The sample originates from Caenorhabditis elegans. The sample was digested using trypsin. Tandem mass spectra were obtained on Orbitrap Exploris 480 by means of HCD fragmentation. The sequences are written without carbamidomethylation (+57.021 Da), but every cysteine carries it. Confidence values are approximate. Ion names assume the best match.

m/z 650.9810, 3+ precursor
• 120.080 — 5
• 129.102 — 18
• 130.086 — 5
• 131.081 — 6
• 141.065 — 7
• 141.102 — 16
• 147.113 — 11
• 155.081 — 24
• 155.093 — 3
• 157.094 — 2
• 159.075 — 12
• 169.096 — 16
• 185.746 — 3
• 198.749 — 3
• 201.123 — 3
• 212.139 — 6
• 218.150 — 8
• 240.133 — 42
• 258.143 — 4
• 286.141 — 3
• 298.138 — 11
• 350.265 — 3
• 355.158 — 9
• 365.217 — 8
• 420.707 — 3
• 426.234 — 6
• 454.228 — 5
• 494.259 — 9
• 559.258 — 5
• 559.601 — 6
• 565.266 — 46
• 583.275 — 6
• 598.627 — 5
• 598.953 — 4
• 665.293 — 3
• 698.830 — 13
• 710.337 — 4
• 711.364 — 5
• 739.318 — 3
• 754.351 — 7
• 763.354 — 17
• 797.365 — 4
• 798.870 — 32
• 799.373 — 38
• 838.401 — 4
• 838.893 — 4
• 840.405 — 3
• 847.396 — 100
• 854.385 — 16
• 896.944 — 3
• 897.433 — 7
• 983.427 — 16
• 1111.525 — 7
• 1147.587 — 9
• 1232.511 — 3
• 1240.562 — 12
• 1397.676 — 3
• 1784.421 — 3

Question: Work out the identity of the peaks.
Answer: {"y(1)": 147.113, "y(2)": 218.150, "y(3)": 365.217, "y(4)": 494.259, "y(6)": 710.337, "y(7)": 797.365, "y(8)": 854.385, "y(9)": 983.427, "y(10)": 1111.525, "y(11)": 1240.562, "y(13)++": 698.830, "y(14)++": 763.354, "y(15)++": 798.870, "y(16)++": 847.396, "y(16)+++": 565.266, "b(2)": 159.075, "b(3)": 258.143, "b(5)": 426.234, "b(8)": 711.364, "b(9)": 840.405, "y(1)-H2O": 129.102, "y(1)-NH3": 130.086, "y(2)-NH3": 201.123, "y(14)-H2O++": 754.351, "b(2)-H2O": 141.065, "b(3)-H2O": 240.133, "a(2)": 131.081, "int PA-CO": 141.102, "int PA": 169.096, "int EGV": 286.141, "int PAE": 298.138, "int PAEG": 355.158, "int PAEGV": 454.228, "immonium F": 120.080, "y(15)++ isotope": 799.373}

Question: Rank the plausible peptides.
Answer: GTVPAEGVEKEGSTDEFAK, 99%